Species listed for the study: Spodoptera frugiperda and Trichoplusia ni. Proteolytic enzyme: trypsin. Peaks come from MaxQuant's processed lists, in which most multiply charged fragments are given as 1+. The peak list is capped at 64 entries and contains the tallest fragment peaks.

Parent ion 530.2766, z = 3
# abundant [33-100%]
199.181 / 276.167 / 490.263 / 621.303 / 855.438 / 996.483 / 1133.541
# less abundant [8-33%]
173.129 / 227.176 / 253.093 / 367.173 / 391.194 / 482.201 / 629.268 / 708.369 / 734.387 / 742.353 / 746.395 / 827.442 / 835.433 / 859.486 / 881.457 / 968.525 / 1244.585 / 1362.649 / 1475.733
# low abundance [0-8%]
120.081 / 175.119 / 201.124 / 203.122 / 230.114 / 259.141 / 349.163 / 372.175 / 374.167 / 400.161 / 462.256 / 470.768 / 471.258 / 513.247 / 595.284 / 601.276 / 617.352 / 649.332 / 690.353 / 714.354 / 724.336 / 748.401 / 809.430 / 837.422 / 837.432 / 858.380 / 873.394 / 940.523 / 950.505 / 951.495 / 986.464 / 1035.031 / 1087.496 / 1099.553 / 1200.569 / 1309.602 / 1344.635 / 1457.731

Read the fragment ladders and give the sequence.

At charge 3+, a precursor m/z of 530.2766 gives a neutral mass of 1587.808 Da.

y series from the C-terminal end, starting value H2O + H+ (19.018):
y1 175.119: +156.101 = R
y2 276.167: +101.048 = T
y3 391.194: +115.027 = D
y4 490.263: +99.069 = V
y5 621.303: +131.040 = M
y6 734.387: +113.084 = L/I
y7 881.457: +147.070 = F
y8 996.483: +115.026 = D
y9 1133.541: +137.058 = H
y11 1362.649: +229.108 = a gap that could be Q + T
y12 1475.733: +113.084 = L/I
Subtracting the last y ion from MH+: 113.08 = L/I

b ions read from the N-terminal end; the starting point is a proton (1.007):
b2 227.176: +226.169 = tentatively L/I + L/I
b? 708.369: +481.193 = a gap, not read here
b? 855.438: +147.069 = F
b? 968.525: +113.087 = L/I
b? 1099.553: +131.028 = M

So far the sequence reads LL[gap 229.108]HDFLMVDTR, with masses in place of the unread parts. Leu and Ile weigh the same, so both are written L.

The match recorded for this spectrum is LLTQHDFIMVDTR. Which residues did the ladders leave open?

229.108 = TQ (calculated 229.106)
The whole peptide comes to 1587.808 Da, against 1587.808 measured.

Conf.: 99%
Identified fragments:
| m/z | ion |
|---|---|
| 120.081 | immonium F |
| 175.119 | y1 |
| 199.181 | a2 |
| 227.176 | b2 |
| 230.114 | internal-TQ |
| 253.093 | internal-HD |
| 259.141 | y2-NH3 |
| 276.167 | y2 |
| 349.163 | internal-TQH-H2O |
| 367.173 | internal-TQH |
| 374.167 | y3-NH3 |
| 391.194 | y3 |
| 400.161 | internal-HDF |
| 482.201 | internal-TQHD |
| 490.263 | y4 |
| 513.247 | internal-HDFI |
| 621.303 | y5 |
| 690.353 | b6-H2O |
| 708.369 | b6 |
| 734.387 | y6 |
| 827.442 | a7 |
| 837.422 | b7-H2O |
| 855.438 | b7 |
| 881.457 | y7 |
| 940.523 | a8 |
| 950.505 | b8-H2O |
| 951.495 | b8-NH3 |
| 968.525 | b8 |
| 996.483 | y8 |
| 1099.553 | b9 |
| 1133.541 | y9 |
| 1244.585 | y10-NH3 |
| 1344.635 | y11-H2O |
| 1362.649 | y11 |
| 1457.731 | y12-H2O |
| 1475.733 | y12 |